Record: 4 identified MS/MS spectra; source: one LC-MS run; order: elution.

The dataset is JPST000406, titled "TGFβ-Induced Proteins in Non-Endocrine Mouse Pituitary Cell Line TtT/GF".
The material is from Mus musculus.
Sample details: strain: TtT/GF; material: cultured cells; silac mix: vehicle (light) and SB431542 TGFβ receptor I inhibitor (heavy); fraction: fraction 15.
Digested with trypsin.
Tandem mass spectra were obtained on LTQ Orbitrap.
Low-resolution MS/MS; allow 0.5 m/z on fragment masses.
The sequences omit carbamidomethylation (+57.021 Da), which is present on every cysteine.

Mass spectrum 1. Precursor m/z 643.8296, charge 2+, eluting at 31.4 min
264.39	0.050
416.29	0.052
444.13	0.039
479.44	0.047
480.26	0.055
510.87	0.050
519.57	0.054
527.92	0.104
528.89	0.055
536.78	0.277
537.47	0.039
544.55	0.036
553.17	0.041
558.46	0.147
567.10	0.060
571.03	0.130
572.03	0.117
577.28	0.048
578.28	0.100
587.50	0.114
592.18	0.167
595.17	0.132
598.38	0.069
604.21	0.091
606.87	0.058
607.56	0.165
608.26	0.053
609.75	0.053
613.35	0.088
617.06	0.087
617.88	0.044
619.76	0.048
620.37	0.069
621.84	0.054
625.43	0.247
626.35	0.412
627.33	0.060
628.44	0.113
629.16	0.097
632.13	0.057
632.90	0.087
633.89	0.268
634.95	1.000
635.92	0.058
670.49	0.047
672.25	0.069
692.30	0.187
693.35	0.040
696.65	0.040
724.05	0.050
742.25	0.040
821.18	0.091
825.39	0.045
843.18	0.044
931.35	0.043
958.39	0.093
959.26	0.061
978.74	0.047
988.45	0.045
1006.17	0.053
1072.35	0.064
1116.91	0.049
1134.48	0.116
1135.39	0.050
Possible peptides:
  LTNHEFTYQK(+6) 0.99
Modified residues: a heavy SILAC label on K10
Precursor error: +3.7 ppm
Species: Mus musculus
Observed mass: 1285.645 Da
Order taken from the database: H4-E5, Y8-Q9
Ions assigned: {"precursor-H2O(2+)": 634.95, "y(8)(2+)": 536.78, "y(5)": 692.30, "b(5)": 595.17, "b(9)": 1134.48, "y(9)(2+)": 587.50, "y(8)-H2O(2+)": 527.92, "b(5)-NH3 or y(9)-H2O(2+)": 578.28, "y(7)": 958.39, "y(8)": 1072.35, "y(7)+i": 959.26, "b(9)+i": 1135.39, "b(5)-H2O": 577.28, "b(8)-H2O": 988.45, "b(7)-H2O": 825.39, "b(7)": 843.18, "b(6)": 742.25, "y(5)+i": 693.35, "y(3)": 444.13}

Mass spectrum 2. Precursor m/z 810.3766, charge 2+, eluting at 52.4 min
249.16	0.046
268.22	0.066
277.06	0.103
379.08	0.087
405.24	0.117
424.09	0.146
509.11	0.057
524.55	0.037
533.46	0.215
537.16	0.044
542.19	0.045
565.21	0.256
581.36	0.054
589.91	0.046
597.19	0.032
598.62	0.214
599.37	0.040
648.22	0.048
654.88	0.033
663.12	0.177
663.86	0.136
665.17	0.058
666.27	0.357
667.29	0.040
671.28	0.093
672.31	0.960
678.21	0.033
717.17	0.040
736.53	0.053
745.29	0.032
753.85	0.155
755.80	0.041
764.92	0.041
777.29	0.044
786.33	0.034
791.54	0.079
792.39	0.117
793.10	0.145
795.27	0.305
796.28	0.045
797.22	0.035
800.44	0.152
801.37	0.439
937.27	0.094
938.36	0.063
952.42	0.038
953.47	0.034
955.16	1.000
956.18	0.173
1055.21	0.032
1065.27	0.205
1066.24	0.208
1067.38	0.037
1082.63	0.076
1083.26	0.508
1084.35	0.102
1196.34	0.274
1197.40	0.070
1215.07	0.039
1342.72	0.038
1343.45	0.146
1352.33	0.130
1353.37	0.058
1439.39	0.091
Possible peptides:
  LYFLQCETCHSR(+6) 0.99
Modified residues: a heavy SILAC label on R12
Precursor error: +3.6 ppm
Species: Mus musculus
Observed mass: 1618.739 Da
Order taken from the database: none
Ions assigned: {"y(7)": 955.16, "y(10)(2+)": 672.31, "y(8)": 1083.26, "precursor-H2O(2+)": 801.37, "y(5)": 666.27, "y(6)": 795.27, "y(9)": 1196.34, "y(4)": 565.21, "y(9)(2+)": 598.62, "y(8)-NH3": 1066.24, "y(8)-H2O": 1065.27, "y(7)+i": 956.18, "y(11)(2+)": 753.85, "y(10)": 1343.45, "b(3)": 424.09, "b(10)": 1352.33, "y(3)": 405.24, "b(2)": 277.06, "y(8)+i": 1084.35, "b(7)-NH3 or y(7)-H2O": 937.27, "b(11)": 1439.39, "y(2)": 268.22, "b(5)": 665.17, "b(10)+i": 1353.37, "a(4)": 509.11, "a(2)": 249.16, "y(6)+i": 796.28, "y(8)(2+)": 542.19, "y(6)-H2O": 777.29, "b(4)": 537.16, "y(5)+i": 667.29, "y(8)-NH3+i": 1067.38, "b(8)": 1055.21}

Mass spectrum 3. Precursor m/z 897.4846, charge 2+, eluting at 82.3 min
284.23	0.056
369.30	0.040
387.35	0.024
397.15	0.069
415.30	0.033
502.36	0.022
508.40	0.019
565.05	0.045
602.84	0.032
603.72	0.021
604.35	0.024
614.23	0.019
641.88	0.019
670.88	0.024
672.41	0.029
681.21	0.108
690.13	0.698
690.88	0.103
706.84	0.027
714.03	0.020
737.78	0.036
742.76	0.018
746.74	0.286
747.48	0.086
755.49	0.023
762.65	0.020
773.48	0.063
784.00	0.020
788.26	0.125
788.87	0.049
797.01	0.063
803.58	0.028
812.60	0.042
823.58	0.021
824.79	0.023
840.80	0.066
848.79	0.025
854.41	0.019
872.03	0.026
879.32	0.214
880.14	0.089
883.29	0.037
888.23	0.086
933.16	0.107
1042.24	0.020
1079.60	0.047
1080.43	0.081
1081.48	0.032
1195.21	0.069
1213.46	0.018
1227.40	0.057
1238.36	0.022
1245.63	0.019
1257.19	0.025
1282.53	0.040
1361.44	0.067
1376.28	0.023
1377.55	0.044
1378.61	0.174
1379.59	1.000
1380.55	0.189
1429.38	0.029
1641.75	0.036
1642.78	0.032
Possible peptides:
  LSTLPSDFCGLTHLVK(+6) 0.99
Modified residues: a heavy SILAC label on K16
Precursor error: +3.2 ppm
Species: Mus musculus
Observed mass: 1792.955 Da
Order taken from the database: S2-T3, S6-D7, G10-T12, L14-V15
Ions assigned: {"y(12)": 1379.59, "y(12)(2+)": 690.13, "y(13)(2+)": 746.74, "y(12)+i": 1380.55, "y(14)-H2O(2+)": 788.26, "y(12)-H2O(2+)": 681.21, "y(8)": 933.16, "precursor-H2O(2+)": 888.23, "y(9)": 1080.43, "b(4)-H2O": 397.15, "y(12)-H2O": 1361.44, "y(15)(2+)": 840.80, "y(7)": 773.48, "y(11)": 1282.53, "b(15)": 1641.75, "b(4)": 415.30, "b(15)+i": 1642.78, "y(9)+i": 1081.48, "b(13)": 1429.38, "y(7)-H2O": 755.49, "y(4)": 502.36}

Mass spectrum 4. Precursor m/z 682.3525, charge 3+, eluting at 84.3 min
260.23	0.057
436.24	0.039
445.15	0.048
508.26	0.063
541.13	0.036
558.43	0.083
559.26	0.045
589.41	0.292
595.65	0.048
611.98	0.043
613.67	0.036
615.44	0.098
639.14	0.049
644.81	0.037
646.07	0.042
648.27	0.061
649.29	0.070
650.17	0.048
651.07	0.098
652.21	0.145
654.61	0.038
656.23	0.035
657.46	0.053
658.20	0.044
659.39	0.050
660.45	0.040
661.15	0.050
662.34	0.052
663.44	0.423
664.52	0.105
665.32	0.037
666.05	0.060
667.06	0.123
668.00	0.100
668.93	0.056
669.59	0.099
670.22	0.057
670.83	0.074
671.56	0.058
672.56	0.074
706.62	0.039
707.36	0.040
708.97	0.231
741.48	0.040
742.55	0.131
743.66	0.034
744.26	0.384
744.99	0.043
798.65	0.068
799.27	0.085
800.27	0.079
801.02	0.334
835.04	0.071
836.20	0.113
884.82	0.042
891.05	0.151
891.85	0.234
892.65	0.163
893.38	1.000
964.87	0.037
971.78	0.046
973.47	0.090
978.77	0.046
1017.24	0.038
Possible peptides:
  VCNALALLQCVASHPETR(+6) 0.99
Modified residues: a heavy SILAC label on R18
Precursor error: +3.3 ppm
Species: Mus musculus
Observed mass: 2044.036 Da
Order taken from the database: N3-A4, L8-H14, P15-R18
Ions assigned: {"y(16)(2+)": 893.38, "y(13)(2+)": 744.26, "y(14)(2+)": 801.02, "y(12)(2+)": 708.97, "y(11)(2+)": 652.21, "b(7)": 742.55, "y(17)(2+)": 973.47, "b(5) or y(15)(3+)": 558.43, "y(4)": 508.26, "b(2)": 260.23, "b(4)": 445.15, "b(7)+i": 743.66}